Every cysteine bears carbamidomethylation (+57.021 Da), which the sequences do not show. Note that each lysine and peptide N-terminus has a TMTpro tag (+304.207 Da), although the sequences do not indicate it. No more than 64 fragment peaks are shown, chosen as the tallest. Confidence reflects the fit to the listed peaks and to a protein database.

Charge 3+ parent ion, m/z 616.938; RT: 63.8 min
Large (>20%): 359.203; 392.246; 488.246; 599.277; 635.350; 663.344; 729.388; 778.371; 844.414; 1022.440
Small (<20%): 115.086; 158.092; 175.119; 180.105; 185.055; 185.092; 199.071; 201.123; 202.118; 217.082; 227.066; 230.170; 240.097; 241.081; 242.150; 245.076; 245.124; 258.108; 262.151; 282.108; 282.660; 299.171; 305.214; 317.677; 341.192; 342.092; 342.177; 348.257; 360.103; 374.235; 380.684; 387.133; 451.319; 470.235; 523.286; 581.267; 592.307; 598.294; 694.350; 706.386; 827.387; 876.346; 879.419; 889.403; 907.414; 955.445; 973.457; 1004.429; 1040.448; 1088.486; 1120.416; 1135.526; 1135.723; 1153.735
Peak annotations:
* 175.119 = y1
* 262.151 = y2
* 359.203 = y3
* 180.105 = y3²⁺
* 488.246 = y4
* 729.388 = y6
* 844.414 = y7
* 973.457 = y8
* 1088.486 = y9
* 392.246 = b1
* 523.286 = b2
* 876.346 = b5
* 1120.416 = b7
* 158.092 = y1-NH3
* 245.124 = y2-NH3
* 341.192 = y3-H2O
* 342.177 = y3-NH3
* 470.235 = y4-H2O
* 598.294 = y5-H2O
* 599.277 = y5-NH3
* 827.387 = y7-NH3
* 955.445 = y8-H2O
* 592.307 = b3-H3PO4
* 663.344 = b4-H3PO4
* 778.371 = b5-H3PO4
* 907.414 = b6-H3PO4
* 1022.440 = b7-H3PO4
* 1135.526 = b8-H3PO4
* 185.092 = int(PS)
* 217.082 = int(DE-CO)
* 227.066 = int(DE-H2O)
* 240.097 = int(QE-H2O)
* 242.150 = int(LQ)
* 245.076 = int(DE)
* 258.108 = int(QE)
* 342.092 = int(DED-H2O)
* 360.103 = int(DED)
* 305.214 = intact tag
Match: SMS[Phospho]ADEDLQEPSR
Assignment confidence: almost certain
Molecular formula: C65[13C]7H119N18[15N]2O32PS
Backbone bonds with an ion: 10 of 12
Neutral mass: 1847.792 Da
Order not fixed by the main ion series: S3-A4, L8-Q9

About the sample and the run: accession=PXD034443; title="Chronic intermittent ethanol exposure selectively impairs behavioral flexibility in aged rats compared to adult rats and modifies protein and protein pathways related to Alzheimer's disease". The material is from Rattus norvegicus. Conditions of this sample: material: hippocampus; time: aged (70 weeks old at start); extract: phosphopeptide enrichment; tmt mix: ethanol gavage and water gavage rats; fraction: 11. The peptides come from proteins digested with trypsin. What were the spectra measured on? Q Exactive HF.